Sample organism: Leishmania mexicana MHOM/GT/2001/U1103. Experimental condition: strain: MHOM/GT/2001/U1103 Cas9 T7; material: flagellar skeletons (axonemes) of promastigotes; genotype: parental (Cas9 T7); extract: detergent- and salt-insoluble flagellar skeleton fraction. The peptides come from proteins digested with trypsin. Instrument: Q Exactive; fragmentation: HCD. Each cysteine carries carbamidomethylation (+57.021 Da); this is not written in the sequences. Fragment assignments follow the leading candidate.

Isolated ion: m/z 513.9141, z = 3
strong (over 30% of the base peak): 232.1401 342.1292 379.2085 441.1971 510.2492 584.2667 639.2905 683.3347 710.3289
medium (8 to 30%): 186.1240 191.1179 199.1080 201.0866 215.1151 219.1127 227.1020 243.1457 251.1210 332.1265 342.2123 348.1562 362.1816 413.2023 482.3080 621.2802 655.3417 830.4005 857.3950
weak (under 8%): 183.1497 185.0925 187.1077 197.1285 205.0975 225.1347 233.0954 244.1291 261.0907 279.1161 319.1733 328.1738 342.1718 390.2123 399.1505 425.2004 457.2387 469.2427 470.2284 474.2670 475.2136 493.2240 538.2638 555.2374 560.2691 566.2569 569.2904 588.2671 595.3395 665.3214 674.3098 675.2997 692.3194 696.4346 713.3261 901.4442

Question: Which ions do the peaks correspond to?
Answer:
y_2: 232.1401
y_3: 379.2085
y_4: 510.2492
y_5: 639.2905
y_6: 710.3289
y_7: 857.3950
b_3: 243.1457
b_5: 469.2427
b_6: 584.2667
b_7: 683.3347
b_7++: 342.1718
b_8: 830.4005
b_9: 901.4442
y_2-NH3: 215.1151
y_3-NH3: 362.1816
y_4-NH3: 493.2240
y_5-H2O: 621.2802
y_6-H2O: 692.3194
b_3-H2O: 225.1347
b_6-H2O: 566.2569
b_7-H2O: 665.3214
b_13-H2O++: 674.3098
a_7: 655.3417
int(GK): 186.1240
int(FA-CO): 191.1179
int(PE-CO): 199.1080
int(AE): 201.0866
int(FG): 205.0975
int(FA): 219.1127
int(PE): 227.1020
int(EM-CO): 233.0954
int(MF-CO): 251.1210
int(EM): 261.0907
int(MF): 279.1161
int(AEM): 332.1265
int(PED): 342.1292
int(FAE): 348.1562
int(PEDV): 441.1971
int(PEDVF): 588.2671

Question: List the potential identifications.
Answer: GGKPEDVFAEMFGR (prob. 0.99)

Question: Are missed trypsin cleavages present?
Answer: No missed cleavages.

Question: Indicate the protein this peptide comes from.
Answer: pyruvate dehydrogenase (acetyl-transferring) (LMXM_18_1380, E9ARS2), residues 114 to 127.

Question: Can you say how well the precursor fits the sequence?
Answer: The mass error is +1.1 ppm, as the calculated m/z is 513.9135.

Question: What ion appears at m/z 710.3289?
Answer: What appears at m/z 710.3289 is y_6, namely the last 6 residues (AEMFGR), charge 1+.